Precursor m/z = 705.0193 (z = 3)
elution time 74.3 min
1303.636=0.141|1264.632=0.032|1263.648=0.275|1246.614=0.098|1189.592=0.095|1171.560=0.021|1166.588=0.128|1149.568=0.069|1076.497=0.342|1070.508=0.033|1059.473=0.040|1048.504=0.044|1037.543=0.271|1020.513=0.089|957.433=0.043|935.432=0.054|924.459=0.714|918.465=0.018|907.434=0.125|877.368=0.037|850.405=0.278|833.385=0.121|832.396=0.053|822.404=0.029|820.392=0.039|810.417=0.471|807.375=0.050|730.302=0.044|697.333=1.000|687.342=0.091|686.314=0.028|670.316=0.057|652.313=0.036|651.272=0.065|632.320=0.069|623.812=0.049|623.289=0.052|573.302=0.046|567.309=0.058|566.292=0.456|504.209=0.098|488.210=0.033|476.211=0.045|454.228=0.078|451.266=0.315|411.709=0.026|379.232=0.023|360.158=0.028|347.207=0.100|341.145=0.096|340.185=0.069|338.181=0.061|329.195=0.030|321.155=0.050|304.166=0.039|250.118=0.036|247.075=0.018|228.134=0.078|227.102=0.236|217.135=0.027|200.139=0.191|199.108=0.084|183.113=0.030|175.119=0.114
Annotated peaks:
y1 175.119
b2-NH3 183.113
int. PE-CO 199.108
b2 200.139
int. PE 227.102
int. LN 228.134
int. MD 247.075
y2-NH3 321.155
b3-H2O 329.195
y2 338.181
int. PEL 340.185
int. PEN 341.145
b3 347.207
int. LMD 360.158
y3 451.266
int. PELN 454.228
int. FPEN 488.210
int. PENY 504.209
y4 566.292
int. PELNL 567.309
b5 573.302
y10-NH3^2 623.812
y10^2 632.320
b11^2 652.313
b6-NH3 670.316
b6 687.342
y5 697.333
int. PENYPE 730.302
y6 810.417
b7-H2O 832.396
b7-NH3 833.385
b7 850.405
y7-NH3 907.434
y7 924.459
y8-NH3 1020.513
y8 1037.543
a9 1048.504
b9-NH3 1059.473
b9 1076.497
y9-NH3 1149.568
y9 1166.588
b10 1189.592
y10-NH3 1246.614
y10 1263.648
b11 1303.636
Rank 1: AKFPENYPELNLMDLYR (confidence 0.99)
Calculated mass: 2112.0350 Da; Precursor mass error: +0.5 ppm; Intensity explained: 91%; Species: Sordaria macrospora; Measured neutral mass: 2112.036 Da; Order not fixed by the main ion series: A1-K2, P4-E5

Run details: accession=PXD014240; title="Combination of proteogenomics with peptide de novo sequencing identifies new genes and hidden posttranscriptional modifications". The sample was prepared from Sordaria macrospora. The peptides come from proteins digested with trypsin.